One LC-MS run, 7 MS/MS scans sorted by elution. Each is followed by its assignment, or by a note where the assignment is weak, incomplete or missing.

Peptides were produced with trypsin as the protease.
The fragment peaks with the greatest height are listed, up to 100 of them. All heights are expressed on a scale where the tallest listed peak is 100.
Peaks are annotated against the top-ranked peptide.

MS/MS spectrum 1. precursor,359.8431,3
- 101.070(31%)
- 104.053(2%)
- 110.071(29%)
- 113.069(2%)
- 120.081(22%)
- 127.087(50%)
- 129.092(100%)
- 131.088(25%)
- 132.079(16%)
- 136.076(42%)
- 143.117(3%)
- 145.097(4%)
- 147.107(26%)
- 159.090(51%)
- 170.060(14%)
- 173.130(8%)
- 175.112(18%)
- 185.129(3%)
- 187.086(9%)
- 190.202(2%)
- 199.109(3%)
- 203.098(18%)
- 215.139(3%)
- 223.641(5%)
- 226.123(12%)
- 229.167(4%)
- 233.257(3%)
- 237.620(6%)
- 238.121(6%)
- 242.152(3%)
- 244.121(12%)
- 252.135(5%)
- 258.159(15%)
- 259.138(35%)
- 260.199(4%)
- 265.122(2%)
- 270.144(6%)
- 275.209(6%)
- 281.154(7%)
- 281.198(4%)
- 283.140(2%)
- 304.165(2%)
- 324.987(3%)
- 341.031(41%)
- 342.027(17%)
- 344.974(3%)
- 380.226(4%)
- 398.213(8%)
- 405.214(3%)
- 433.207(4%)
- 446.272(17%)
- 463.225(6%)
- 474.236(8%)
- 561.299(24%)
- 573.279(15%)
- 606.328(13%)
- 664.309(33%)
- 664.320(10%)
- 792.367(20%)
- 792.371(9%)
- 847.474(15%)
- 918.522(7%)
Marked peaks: imm. W (159.090), y4++ (223.641), a2 (258.159), y2 (275.209), y5++ (281.154), y4 (446.272), y5 (561.299), y6 (664.309), y8 (792.367)
ID: VWGACN[Deamidated]GNKK (prob. 98%)
Share of listed intensity explained: 20%

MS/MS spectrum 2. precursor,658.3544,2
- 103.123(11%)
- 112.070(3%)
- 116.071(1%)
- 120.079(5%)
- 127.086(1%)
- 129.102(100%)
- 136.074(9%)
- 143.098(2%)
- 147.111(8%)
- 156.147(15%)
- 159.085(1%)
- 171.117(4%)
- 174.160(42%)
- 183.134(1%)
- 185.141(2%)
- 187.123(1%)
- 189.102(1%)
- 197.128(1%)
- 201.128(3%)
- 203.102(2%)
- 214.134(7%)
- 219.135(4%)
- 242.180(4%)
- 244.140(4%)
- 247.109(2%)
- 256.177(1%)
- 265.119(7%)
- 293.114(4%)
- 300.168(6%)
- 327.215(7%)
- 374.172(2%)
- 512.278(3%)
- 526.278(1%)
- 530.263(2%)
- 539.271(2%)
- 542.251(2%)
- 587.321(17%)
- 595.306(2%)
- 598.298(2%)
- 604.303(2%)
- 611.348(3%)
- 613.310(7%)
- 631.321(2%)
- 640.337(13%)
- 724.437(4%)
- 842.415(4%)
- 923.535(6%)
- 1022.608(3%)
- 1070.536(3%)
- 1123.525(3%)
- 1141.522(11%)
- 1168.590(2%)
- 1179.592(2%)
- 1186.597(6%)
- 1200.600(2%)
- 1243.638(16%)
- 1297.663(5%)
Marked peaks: y1-H2O (129.102), imm. Y (136.074), y1 (147.111), a2 (265.119), b2 (293.114), b3-H2O (374.172), y4 (512.278), y5 (611.348), y6 (724.437), y8 (923.535), y9 (1022.608), b10 (1168.590)
ID: EYVAQLVEHVK isolated at M+1 (prob. 70%)

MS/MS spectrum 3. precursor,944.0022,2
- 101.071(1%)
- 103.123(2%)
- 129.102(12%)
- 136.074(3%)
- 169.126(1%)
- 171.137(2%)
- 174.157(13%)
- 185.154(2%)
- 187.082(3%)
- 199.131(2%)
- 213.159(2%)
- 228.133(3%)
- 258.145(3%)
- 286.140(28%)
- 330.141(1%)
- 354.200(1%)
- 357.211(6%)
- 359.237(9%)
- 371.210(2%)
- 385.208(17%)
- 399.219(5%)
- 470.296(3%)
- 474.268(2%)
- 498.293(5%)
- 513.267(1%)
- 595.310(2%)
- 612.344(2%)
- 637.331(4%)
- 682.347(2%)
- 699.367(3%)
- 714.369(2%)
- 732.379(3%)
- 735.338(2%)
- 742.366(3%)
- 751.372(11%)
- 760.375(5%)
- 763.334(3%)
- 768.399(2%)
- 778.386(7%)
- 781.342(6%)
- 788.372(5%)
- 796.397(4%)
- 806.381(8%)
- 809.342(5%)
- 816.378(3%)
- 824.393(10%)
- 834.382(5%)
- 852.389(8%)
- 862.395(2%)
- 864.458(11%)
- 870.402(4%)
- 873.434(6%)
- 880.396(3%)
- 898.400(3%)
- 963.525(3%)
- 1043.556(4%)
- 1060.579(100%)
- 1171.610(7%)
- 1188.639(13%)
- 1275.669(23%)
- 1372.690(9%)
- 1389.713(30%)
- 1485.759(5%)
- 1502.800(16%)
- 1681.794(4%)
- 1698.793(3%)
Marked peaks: imm. Q (101.071), imm. Y (136.074), int(VL) (213.159), int(LN) (228.133), a3 (258.145), b3 (286.140), int(NSQ) (330.141), a4 (357.211), y3 (359.237), b4 (385.208), a5 (470.296), y4 (474.268), b5 (498.293), b6-NH3 (595.310), y5 (637.331), b7-NH3 (682.347), b7 (699.367), y6 (751.372), y7 (864.458), y8 (963.525), y9-NH3 (1043.556), y9 (1060.579), y10-NH3 (1171.610), y10 (1188.639), y11 (1275.669), y12-NH3 (1372.690), y12 (1389.713), y13-NH3 (1485.759), y13 (1502.800)
ID: ADVVLNSQPVLNYDALR (prob. 99%)
Share of listed intensity explained: 68% | Termini: one end was not made by the enzyme

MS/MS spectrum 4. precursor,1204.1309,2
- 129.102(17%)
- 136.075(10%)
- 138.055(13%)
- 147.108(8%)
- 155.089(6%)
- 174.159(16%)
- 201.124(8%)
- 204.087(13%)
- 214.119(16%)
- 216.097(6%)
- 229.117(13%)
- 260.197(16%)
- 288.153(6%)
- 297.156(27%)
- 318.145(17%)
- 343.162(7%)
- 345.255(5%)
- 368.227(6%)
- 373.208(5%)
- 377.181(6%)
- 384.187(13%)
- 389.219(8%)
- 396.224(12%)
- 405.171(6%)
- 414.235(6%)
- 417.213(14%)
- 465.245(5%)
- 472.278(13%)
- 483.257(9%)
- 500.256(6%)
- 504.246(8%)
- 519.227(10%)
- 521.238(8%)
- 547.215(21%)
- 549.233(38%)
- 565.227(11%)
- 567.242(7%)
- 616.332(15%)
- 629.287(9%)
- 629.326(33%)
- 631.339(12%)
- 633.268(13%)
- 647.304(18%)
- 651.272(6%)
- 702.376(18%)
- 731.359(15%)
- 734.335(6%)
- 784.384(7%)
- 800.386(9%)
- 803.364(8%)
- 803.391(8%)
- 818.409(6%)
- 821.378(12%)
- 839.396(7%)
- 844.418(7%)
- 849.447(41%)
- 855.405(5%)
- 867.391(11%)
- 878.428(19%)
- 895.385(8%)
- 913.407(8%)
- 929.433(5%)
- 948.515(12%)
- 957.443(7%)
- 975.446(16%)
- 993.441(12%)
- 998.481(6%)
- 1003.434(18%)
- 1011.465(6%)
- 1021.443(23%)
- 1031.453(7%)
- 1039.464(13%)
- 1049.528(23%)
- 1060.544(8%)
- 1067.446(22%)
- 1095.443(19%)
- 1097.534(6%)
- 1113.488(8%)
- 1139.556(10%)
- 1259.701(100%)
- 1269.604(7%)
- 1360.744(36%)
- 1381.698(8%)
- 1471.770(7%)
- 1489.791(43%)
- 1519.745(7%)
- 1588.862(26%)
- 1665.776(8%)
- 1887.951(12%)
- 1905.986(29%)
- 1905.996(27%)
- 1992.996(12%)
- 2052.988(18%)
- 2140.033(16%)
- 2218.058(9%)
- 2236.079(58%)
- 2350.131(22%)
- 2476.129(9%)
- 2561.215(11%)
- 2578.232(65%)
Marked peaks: y1-H2O (129.102), imm. Y (136.075), b2 (214.119), y2 (260.197), int(TVS) (288.153), b3-H2O (297.156), int(PGY) (318.145), b4-H2O (396.224), b4 (414.235), int(PGYV) (417.213), b5-H2O (483.257), y5 (631.339), int(PGYVET) (647.304), y6 (702.376), b8-H2O (800.386), b8 (818.409), y7 (849.447), y8 (948.515), y11 (1259.701), y12 (1360.744), y13-H2O (1471.770), y13 (1489.791), y14 (1588.862), y17 (1905.996)
ID: VNTVSPGYVETPITVFANQELK isolated at M+1 (prob. 99%)
Share of listed intensity explained: 35%

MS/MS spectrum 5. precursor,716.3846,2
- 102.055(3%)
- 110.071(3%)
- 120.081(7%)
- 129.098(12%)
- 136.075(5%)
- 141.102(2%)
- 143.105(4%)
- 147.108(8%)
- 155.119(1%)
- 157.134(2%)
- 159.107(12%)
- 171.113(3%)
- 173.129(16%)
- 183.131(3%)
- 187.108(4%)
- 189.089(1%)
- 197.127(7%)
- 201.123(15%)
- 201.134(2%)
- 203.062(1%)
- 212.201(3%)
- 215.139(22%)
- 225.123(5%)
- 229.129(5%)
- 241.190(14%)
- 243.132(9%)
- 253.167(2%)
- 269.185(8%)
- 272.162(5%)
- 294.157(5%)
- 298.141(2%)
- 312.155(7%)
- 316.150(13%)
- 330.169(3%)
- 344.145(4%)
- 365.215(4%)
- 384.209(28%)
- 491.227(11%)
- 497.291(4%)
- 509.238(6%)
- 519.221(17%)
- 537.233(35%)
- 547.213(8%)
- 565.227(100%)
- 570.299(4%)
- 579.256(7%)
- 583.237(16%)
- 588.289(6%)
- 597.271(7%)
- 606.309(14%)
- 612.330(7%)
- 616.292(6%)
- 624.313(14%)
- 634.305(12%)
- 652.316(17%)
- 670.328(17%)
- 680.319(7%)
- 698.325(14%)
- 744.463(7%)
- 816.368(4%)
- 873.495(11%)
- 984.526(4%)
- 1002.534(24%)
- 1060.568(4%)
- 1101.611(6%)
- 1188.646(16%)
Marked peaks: a1 (102.055), a2 (215.139), b2-H2O (225.123), b2 (243.132), b3-H2O (312.155), b3 (330.169), y6 (744.463), y7 (873.495), y8-H2O (984.526), y8 (1002.534), y9 (1101.611), y10 (1188.646)
ID: ELSVEEIEEIIK isolated at M+1 (prob. 80%)

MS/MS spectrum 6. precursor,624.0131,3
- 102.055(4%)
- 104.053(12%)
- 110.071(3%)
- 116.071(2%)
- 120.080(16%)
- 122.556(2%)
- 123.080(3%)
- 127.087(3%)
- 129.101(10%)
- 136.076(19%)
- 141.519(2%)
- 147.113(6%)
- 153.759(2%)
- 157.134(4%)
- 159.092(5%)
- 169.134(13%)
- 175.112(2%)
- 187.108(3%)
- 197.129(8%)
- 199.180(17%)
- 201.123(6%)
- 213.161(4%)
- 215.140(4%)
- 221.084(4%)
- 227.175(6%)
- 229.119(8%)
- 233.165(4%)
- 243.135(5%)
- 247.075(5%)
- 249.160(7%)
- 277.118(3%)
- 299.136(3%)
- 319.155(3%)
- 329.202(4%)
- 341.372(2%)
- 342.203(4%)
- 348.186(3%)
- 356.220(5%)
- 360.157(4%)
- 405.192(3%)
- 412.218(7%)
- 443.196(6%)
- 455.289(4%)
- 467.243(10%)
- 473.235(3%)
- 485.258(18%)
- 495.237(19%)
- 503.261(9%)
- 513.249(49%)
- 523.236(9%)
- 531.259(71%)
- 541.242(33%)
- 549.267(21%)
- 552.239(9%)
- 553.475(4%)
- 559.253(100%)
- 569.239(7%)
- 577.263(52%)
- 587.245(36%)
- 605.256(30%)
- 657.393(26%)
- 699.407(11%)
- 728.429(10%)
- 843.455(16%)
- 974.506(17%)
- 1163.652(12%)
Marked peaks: imm. E (102.055), imm. M (104.053), y1-H2O (129.101), y1 (147.113), a2 (199.180), b2 (227.175), y6++ (329.202), b3 (356.220), b4 (455.289), y6 (657.393), b6 (699.407), y7 (728.429), y8 (843.455), y9 (974.506)
ID: LIEVMLPVMDAPSNLVK isolated at M+1 (prob. 99%)
Share of listed intensity explained: 18%

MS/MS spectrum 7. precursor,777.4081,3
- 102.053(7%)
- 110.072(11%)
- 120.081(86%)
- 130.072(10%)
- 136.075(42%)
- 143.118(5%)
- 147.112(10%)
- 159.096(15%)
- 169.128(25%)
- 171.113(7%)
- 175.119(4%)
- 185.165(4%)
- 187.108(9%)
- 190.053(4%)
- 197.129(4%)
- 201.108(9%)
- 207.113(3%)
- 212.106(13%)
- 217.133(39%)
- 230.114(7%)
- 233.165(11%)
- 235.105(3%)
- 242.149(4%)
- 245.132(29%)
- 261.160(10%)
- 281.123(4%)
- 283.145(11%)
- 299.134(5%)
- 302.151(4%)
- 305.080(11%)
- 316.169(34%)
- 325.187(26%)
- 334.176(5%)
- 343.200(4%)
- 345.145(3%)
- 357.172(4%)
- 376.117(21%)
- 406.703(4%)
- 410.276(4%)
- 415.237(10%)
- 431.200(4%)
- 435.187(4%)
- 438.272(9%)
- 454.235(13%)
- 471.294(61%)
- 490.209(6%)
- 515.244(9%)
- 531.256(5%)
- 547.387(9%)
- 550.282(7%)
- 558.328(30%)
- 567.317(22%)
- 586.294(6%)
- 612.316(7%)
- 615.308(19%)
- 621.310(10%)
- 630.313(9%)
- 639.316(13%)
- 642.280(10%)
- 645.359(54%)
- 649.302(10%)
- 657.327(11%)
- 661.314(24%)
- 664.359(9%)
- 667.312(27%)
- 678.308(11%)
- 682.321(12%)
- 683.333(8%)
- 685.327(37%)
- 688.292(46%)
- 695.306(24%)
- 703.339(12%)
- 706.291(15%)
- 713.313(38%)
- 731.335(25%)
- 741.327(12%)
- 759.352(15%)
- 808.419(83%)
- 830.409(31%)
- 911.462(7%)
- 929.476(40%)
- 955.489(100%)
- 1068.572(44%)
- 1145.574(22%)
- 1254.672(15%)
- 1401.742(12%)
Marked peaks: imm. E (102.053), imm. F (120.081), imm. Y (136.075), int(AV-CO) (143.118), y1 (147.112), int(AV) (171.113), int(SV) (187.108), int(LF-CO) (233.165), int(AVA) (242.149), b2 (245.132), int(LF) (261.160), int(SPN-H2O) (281.123), int(SPN) (299.134), int(MAV) (302.151), b3 (316.169), int(PNL) (325.187), int(VFS) (334.176), b4 (415.237), int(YSSP) (435.187), y4 (471.294), y5 (558.328), y6 (645.359), y7 (808.419), b8 (830.409), b9-H2O (911.462), b9 (929.476), y8 (955.489), y9 (1068.572), b11-H2O (1145.574), y11 (1254.672), y12 (1401.742)
ID: IMAVAESQVFSVLFYSSPNLK (prob. 99%)
Share of listed intensity explained: 54% | Termini: one end was not made by the enzyme